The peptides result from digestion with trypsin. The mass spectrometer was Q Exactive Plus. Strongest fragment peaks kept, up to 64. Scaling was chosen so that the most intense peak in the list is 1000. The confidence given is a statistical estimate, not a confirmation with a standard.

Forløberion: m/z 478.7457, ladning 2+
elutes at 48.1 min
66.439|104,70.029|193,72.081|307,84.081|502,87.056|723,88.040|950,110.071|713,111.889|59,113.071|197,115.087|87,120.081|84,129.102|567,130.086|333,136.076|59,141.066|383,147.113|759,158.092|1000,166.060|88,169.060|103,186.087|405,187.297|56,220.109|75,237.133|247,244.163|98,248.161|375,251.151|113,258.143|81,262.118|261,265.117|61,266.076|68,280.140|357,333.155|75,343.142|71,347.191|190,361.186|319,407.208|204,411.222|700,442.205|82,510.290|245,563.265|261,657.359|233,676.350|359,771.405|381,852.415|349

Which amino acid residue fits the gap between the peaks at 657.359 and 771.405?
Delta = 114.046; match: asparagine (N) (residue mass 114.043).

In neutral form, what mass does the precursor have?
Taking the proton mass 1.00728 off the m/z and then multiplying by 2 gives 955.477 Da.

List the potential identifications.
NANFVYTK, probability 99%

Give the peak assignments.
  72.081 immonium V
  84.081 immonium K-17
  87.056 a1
  120.081 immonium F
  129.102 y1-18
  130.086 y1-17
  136.076 immonium Y
  147.113 y1
  158.092 a2
  169.060 b2-17
  186.087 b2
  248.161 y2
  262.118 internal-NF
  265.117 internal-YT
  333.155 internal-ANF
  361.186 internal-NFV
  411.222 y3
  510.290 y4
  657.359 y5
  771.405 y6

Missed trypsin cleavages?
Count: 0.

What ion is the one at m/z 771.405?
Identity of m/z 771.405: y6 - the last 6 residues (NFVYTK), charge 1+.

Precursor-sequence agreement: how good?
theoretical_mz=478.7454; error=+0.5 ppm.